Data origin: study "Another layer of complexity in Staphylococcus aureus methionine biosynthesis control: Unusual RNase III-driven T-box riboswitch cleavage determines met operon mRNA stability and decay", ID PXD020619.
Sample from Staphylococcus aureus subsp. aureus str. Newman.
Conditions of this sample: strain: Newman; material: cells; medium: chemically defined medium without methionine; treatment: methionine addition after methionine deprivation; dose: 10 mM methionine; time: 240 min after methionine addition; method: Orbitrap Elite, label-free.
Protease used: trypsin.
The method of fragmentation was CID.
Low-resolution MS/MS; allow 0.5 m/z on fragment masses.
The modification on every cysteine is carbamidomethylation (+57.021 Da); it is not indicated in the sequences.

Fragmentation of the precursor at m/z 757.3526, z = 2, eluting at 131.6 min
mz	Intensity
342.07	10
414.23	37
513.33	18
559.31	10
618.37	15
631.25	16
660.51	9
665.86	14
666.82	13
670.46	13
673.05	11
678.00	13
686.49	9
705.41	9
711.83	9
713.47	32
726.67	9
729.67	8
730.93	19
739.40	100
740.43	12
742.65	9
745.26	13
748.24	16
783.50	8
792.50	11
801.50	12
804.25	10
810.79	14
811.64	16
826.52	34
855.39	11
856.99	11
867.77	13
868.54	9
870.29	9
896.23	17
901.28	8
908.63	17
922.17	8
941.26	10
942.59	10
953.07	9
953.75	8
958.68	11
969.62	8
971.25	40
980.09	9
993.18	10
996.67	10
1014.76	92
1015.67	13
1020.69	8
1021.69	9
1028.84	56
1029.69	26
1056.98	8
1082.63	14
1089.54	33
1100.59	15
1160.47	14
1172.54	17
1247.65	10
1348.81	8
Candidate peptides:
1) ELVFENGNWASTF | 90%
Chemical formula: C70H96N16O22
Calculated mass: 1512.6885 Da
Mass error: +1.4 ppm
Share of listed intensity explained: 10%
From protein: Aminopeptidase PepS (pepS, A0A0H3K9D2)
Position in protein: 406-418
Observed mass: 1512.691 Da
Order not shown by the fragments: E1-V3, F4-E5, N6-W9, T12-F13
Fragment matches:
618.37: b5
748.24: parent-H2O^2
1089.54: b9
1160.47: b10
1172.54: y10
1247.65: b11